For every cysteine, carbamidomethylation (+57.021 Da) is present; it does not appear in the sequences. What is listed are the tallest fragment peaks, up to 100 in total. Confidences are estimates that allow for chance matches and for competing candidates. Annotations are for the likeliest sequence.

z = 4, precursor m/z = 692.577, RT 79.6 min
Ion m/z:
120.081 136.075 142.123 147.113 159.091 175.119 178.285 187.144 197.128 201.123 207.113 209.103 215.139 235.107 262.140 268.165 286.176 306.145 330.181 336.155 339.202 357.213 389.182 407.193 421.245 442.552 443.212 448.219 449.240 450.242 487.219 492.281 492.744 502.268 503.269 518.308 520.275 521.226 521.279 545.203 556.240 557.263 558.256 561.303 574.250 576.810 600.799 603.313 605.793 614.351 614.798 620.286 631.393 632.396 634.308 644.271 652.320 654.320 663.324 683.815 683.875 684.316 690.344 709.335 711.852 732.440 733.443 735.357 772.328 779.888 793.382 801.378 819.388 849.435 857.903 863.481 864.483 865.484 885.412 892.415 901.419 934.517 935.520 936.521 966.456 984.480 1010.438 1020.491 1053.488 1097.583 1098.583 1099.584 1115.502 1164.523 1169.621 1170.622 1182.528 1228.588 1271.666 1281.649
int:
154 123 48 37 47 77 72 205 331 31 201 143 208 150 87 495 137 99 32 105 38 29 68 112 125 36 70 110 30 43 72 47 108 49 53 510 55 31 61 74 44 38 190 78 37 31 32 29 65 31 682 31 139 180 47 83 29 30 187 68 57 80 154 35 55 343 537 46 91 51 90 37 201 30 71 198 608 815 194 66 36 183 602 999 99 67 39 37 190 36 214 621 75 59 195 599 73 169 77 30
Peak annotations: 614.798 (b_10²⁺) | 819.388 (y_6) | 558.256 (b_9²⁺) | 1053.488 (y_8) | 663.324 (b_11²⁺) | 1228.588 (b_10) | 120.081 (immonium F) | 690.344 (y_5) | 209.103 (b_2) | 136.075 (immonium Y) | 448.219 (y_3) | 966.456 (y_7) | 793.382 (b_13²⁺) | 262.140 (y_2) | 561.303 (y_4) | 1115.502 (b_9) | 1182.528 (y_9) | 487.219 (int(PPYE)) | 857.903 (b_14²⁺) | 892.415 (b_15-H2O²⁺) | 605.793 (b_10-H2O²⁺) | 1164.523 (y_9-H2O) | 711.852 (b_12²⁺) | 159.091 (immonium W) | 801.378 (y_6-H2O) | 574.250 (int(PPYES)) | 147.113 (y_1) | 442.552 (b_11³⁺) | 901.419 (b_15²⁺) | 654.320 (b_11-H2O²⁺)
Hits:
1) AHTCFNRLDLPPYESFEELWDK (prob. 0.99)
Modifications: only the fixed ones
Formula: C126H179N31O38S
Matched intensity: 23%
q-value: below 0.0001
Precursor neutral mass: 2766.279 Da
Residues the ladder does not order: A1-H2, T3-D9

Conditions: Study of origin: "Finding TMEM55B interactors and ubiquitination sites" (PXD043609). The sample derives from Homo sapiens. Experimental condition: strain: U2OS; material: cells; genotype: overexpression of TMEM55B-GFP; extract: GFP immunoprecipitation, gel bands. Proteins were proteolysed with trypsin. The measurements used Orbitrap Fusion Lumos as the mass spectrometer and HCD for fragmentation.